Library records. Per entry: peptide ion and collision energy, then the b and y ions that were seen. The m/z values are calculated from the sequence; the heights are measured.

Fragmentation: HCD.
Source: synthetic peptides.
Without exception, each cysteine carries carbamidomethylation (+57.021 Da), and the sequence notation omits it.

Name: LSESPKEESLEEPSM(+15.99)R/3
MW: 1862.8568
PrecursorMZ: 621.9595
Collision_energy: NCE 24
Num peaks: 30
175.119 2 y1
201.123 16 b2
253.623 37 y4²⁺
318.145 4 y5²⁺
330.166 5 b3
382.666 8 y6²⁺
409.186 5 y3
417.198 9 b4
439.208 5 y7²⁺
450.719 2 b8²⁺
494.235 8 b9²⁺
506.239 100 y4
550.777 7 b10²⁺
615.298 29 b11²⁺
635.282 47 y5
675.814 1 y11²⁺
679.820 18 b12²⁺
724.340 14 y12²⁺
764.324 46 y6
767.856 16 y13²⁺
771.388 3 b7
832.378 30 y14²⁺
875.894 27 y15²⁺
877.408 3 y7
900.431 11 b8
964.440 2 y8
987.463 35 b9
1100.547 21 b10
1229.590 10 b11
1358.632 6 b12

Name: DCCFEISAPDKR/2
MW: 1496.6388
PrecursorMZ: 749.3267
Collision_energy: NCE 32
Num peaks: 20
175.119 26 y1
276.065 32 b2
303.214 90 y2
418.241 2 y3
436.096 42 b3
515.294 37 y4
531.783 2 y9²⁺
583.164 11 b4
586.331 26 y5
611.798 9 y10²⁺
673.363 100 y6
691.813 9 y11²⁺
712.207 21 b5
786.447 63 y7
825.291 2 b6
912.323 2 b7
915.489 61 y8
983.360 1 b8
1062.558 46 y9
1222.589 22 y10

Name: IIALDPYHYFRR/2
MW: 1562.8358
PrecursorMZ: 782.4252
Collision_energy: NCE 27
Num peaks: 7
175.119 4 y1
227.175 2 b2
298.213 2 b3
519.767 100 y7²⁺
669.341 1 y10²⁺
1038.527 2 y7
1389.731 2 b11

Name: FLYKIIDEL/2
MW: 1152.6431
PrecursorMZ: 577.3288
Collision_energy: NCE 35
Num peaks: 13
132.102 73 y1
261.160 63 b2
376.171 9 y3
424.223 19 b3
489.255 8 y4
552.318 15 b4
602.340 9 y5
665.402 47 b5
730.435 22 y6
778.486 21 b6
893.498 100 y7
1006.582 8 y8
1022.556 10 b8

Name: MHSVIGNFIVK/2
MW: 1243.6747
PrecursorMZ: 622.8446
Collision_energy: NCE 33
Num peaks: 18
147.113 20 y1
246.181 15 y2
269.107 100 b2
356.139 22 b3
359.265 7 y3
455.207 6 b4
506.334 5 y4
557.324 20 y10²⁺
568.291 5 b5
620.377 2 y5
677.398 17 y6
739.356 11 b7
790.482 22 y7
886.424 17 b8
889.551 18 y8
976.583 70 y9
999.508 7 b9
1113.641 3 y10

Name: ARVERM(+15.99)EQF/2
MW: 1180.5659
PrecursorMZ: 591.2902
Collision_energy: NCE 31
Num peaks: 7
166.086 67 y1
228.146 33 b2
306.682 33 b5²⁺
444.721 100 b7²⁺
456.257 67 b4
508.751 67 b8²⁺
954.435 33 y7